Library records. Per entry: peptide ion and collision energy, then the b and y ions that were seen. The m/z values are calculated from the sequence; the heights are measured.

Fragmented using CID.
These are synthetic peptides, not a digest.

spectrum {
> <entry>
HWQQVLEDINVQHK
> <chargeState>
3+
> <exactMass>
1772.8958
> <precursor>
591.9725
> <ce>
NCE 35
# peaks
226.606 -- 40 b3++
284.172 -- 80 y2
290.635 -- 110 b4++
313.174 -- 70 y5++
324.146 -- 220 b2
340.169 -- 220 b5++
369.716 -- 210 y6++
396.711 -- 100 b6++
412.230 -- 130 y3
427.230 -- 160 y7++
452.204 -- 60 b3
461.233 -- 140 b7++
491.751 -- 170 y8++
511.299 -- 270 y4
518.746 -- 120 b8++
548.293 -- 250 y9++
575.288 -- 150 b9++
580.263 -- 700 b4
597.828 -- 10 y10++
625.342 -- 710 y5
632.309 -- 60 b10++
661.857 -- 60 y11++
679.331 -- 1000 b5
681.844 -- 160 b11++
725.886 -- 170 y12++
738.426 -- 240 y6
745.873 -- 20 b12++
792.415 -- 450 b6
814.402 -- 170 b13++
818.926 -- 710 y13++
853.453 -- 510 y7
921.458 -- 210 b7
982.495 -- 490 y8
1036.485 -- 460 b8
1095.579 -- 170 y9
1149.569 -- 50 b9
1194.648 -- 30 y10
1263.612 -- 40 b10
1490.739 -- 20 b12
}

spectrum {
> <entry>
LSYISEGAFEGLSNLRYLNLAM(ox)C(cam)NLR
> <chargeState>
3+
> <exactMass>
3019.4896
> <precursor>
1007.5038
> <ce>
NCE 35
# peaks
364.187 -- 30 b3
402.246 -- 20 y3
477.271 -- 30 b4
504.242 -- 20 y8++
560.784 -- 10 y9++
562.277 -- 40 y4
564.303 -- 30 b5
642.315 -- 20 y10++
693.345 -- 30 b6
709.312 -- 50 y5
720.366 -- 80 y11++
750.367 -- 20 b7
776.908 -- 40 y12++
780.349 -- 70 y6
821.404 -- 60 b8
833.929 -- 120 y13++
869.444 -- 50 b16++
877.445 -- 230 y14++
893.433 -- 110 y7
933.987 -- 120 y15++
950.976 -- 60 b17++
962.498 -- 420 y16++
968.472 -- 80 b9
1027.020 -- 250 y17++
1064.539 -- 40 b19++
1097.515 -- 40 b10
1100.554 -- 460 y18++
1120.560 -- 60 y9
1136.072 -- 190 y19++
1154.536 -- 20 b11
1156.600 -- 60 b21++
1164.583 -- 720 y20++
1229.104 -- 310 y21++
1230.117 -- 200 b22++
1267.620 -- 40 b12
1272.620 -- 1000 y22++
1283.624 -- 40 y10
1329.162 -- 80 y23++
1354.652 -- 20 b13
1410.694 -- 70 y24++
1423.696 -- 20 b25++
1439.725 -- 10 y11
1454.210 -- 20 y25++
1468.695 -- 40 b14
1581.780 -- 10 b15
}

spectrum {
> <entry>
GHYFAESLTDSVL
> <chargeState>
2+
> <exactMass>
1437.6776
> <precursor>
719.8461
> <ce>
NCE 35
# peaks
231.170 -- 16 y2
503.735 -- 48 b9++
505.219 -- 32 b4
534.277 -- 81 y5
561.249 -- 48 b10++
576.257 -- 48 b5
604.765 -- 194 b11++
647.361 -- 81 y6
654.299 -- 1000 b12++
691.335 -- 371 y12++
705.299 -- 129 b6
734.393 -- 32 y7
792.331 -- 32 b7
863.436 -- 32 y8
905.415 -- 113 b8
934.473 -- 16 y9
1006.463 -- 81 b9
1121.490 -- 48 b10
1208.522 -- 81 b11
}

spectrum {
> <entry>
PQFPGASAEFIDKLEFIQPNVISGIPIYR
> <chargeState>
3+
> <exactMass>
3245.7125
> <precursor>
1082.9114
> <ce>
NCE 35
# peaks
373.187 -- 80 b3
548.319 -- 240 y4
598.298 -- 40 b6
614.856 -- 50 y11++
661.403 -- 20 y5
678.885 -- 20 y12++
685.330 -- 20 b7
718.425 -- 70 y6
751.388 -- 10 b14++
756.367 -- 30 b8
805.457 -- 180 y7
815.909 -- 50 b15++
885.410 -- 60 b9
889.443 -- 70 b16++
918.541 -- 140 y8
945.985 -- 40 b17++
994.072 -- 60 y17++
1010.015 -- 360 b18++
1017.609 -- 40 y9
1032.479 -- 60 b10
1051.586 -- 50 y18++
1058.541 -- 20 b19++
1108.128 -- 20 y19++
1115.563 -- 10 b20++
1131.652 -- 40 y10
1145.563 -- 90 b11
1165.097 -- 90 b21++
1181.662 -- 30 y20++
1221.639 -- 60 b22++
1228.705 -- 1000 y11
1246.183 -- 10 y21++
1260.589 -- 70 b12
1265.155 -- 20 b23++
1281.702 -- 40 y22++
1293.666 -- 40 b24++
1325.218 -- 80 y23++
1350.208 -- 180 b25++
1356.763 -- 200 y12
1360.737 -- 20 y24++
1388.684 -- 20 b13
1437.774 -- 800 y26++
1455.276 -- 20 b27++
1469.848 -- 80 y13
1501.769 -- 30 b14
1511.308 -- 310 y27++
1536.808 -- 20 b28++
1616.916 -- 50 y14
1630.811 -- 40 b15
1745.958 -- 30 y15
1777.880 -- 20 b16
1890.964 -- 50 b17
}